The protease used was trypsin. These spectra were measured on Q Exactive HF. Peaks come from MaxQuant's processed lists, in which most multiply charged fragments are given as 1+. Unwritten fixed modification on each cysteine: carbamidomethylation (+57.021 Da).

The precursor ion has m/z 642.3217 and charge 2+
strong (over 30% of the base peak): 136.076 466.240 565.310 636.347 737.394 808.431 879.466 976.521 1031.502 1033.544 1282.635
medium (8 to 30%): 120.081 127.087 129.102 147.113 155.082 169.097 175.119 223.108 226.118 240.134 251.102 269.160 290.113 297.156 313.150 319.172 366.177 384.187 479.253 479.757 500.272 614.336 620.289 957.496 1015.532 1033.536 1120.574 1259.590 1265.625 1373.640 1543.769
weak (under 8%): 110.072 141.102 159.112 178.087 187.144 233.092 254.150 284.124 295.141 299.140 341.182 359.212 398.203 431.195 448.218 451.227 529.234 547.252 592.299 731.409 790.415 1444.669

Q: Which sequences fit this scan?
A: {"YSGPAATAVFSGR": "very high, 99%"}

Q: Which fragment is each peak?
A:
y7 737.394
y10 976.521
imm. Y 136.076
y8 808.431
y6 636.347
y11 1033.544
y5 565.310
y4 466.240
y9 879.466
y11-H2O 1015.532
a2 223.108
y12 1120.574
GPA internal 226.118
GP internal 155.082
y10-H2O^2 479.757
b2 251.102
PA internal 169.097
GPAA internal 297.156
b3-H2O 290.113
y1 175.119
y3 319.172
GP-CO internal 127.087
SGPA internal 313.150
PAA internal 240.134
imm. F 120.081
b2-H2O 233.092
PAAT internal 341.182
PA-CO internal 141.102
b6 547.252
y8-H2O 790.415